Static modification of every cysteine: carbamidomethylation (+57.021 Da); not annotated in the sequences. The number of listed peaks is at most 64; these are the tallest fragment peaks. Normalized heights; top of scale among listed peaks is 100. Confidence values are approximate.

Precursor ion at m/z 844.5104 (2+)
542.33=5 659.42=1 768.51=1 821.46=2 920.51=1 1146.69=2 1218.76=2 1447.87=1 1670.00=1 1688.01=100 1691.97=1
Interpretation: AAVEVHK[hydroxyisobutyryl]VLLPGLQK
Posterior probability: 40%
Runners-up: none of these, 60%
Neutral mass: 1687.006 Da
Matched peaks: 542.33 (y5), 659.42 (y11++), 768.51 (y7), 821.46 (b7), 920.51 (b8), 1146.69 (b10), 1218.76 (y10), 1688.01 (precursor)

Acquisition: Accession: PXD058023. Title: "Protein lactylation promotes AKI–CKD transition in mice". Source organism: Mus musculus. Conditions of this sample: material: kidney. Peptides were produced with trypsin as the protease. Spectrometer: timsTOF Pro. Note that fragments of known charge are reported as if singly charged.